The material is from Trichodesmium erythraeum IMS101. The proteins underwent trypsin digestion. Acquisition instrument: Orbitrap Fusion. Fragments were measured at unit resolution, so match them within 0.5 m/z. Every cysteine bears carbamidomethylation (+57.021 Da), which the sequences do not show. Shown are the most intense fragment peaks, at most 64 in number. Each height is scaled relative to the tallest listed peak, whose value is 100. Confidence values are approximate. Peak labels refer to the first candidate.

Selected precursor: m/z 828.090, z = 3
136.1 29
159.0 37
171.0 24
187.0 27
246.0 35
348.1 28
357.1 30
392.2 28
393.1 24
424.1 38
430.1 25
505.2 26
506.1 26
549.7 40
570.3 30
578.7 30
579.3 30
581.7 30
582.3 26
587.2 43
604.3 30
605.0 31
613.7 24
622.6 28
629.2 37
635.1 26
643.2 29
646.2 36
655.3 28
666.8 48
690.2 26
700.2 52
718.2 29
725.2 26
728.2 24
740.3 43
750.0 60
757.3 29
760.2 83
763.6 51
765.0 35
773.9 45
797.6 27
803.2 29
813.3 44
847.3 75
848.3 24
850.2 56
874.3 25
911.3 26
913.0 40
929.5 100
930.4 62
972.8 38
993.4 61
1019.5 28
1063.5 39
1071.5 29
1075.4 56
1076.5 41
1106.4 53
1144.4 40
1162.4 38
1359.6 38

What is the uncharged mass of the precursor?
2481.248 Da, which is the difference m/z − 1.00728 multiplied by 3.

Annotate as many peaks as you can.
505.2  y5
604.3  y6 +V
718.2  y7 +N
993.4  y10 +GAM[Oxidation]
1106.4  y11 +I
587.2  b5
700.2  b6 +L
847.3  b7 +M[Oxidation]
424.1  b7^2
1075.4  b9 +VE
1162.4  b10 +S
581.7  b10^2
773.9  b14^2
1144.4  b10-H2O
629.2  b11-H2O^2
874.3  b16-NH3^2 or b16-H2O^2

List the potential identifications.
SDRLDLM[Oxidation]VESLTIGAM[Oxidation]NVSSAIK
Confidence: very high
Competing matches: -